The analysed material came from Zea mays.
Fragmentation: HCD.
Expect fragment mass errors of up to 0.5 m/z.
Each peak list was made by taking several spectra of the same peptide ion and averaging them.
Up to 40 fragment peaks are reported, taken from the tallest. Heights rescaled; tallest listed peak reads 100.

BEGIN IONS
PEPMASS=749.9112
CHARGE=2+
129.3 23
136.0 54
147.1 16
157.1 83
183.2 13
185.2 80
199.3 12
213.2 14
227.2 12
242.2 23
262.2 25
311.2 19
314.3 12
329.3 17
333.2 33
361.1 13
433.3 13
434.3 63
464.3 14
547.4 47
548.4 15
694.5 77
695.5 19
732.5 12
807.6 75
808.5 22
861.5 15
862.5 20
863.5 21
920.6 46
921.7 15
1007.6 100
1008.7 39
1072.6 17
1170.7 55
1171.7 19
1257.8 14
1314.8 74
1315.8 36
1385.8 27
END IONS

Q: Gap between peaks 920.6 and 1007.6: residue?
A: The observed gap, 87.0, agrees with the residue mass of serine (S), 87.0.

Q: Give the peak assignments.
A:
ion	m/z
Y immonium	136.0
y1	147.1
a2	157.1
b2	185.2
b3	242.2
y2	262.2
b4-H2O	311.2
b4	329.3
y3	333.2
y4	434.3
a5	464.3
y5	547.4
y5 M+1	548.4
y6	694.5
y6 M+1	695.5
y7	807.6
y7 M+1	808.5
y8	920.6
y8 M+1	921.7
y9	1007.6
y9 M+1	1008.7
y10	1170.7
y10 M+1	1171.7
y11	1257.8
y12	1314.8
y12 M+1	1315.8
y13	1385.8

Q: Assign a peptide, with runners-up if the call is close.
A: LAGSYSLLFLTADK (prob. 99%)

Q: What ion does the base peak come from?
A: m/z 1007.6 is labelled y9, which refers to the last 9 residues (SLLFLTADK), charge 1+.

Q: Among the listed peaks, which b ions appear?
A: b2, b3 and b4.

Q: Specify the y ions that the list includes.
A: y1, y2, y3, y4, y5, y6, y7, y8, y9, y10, y11, y12 and y13.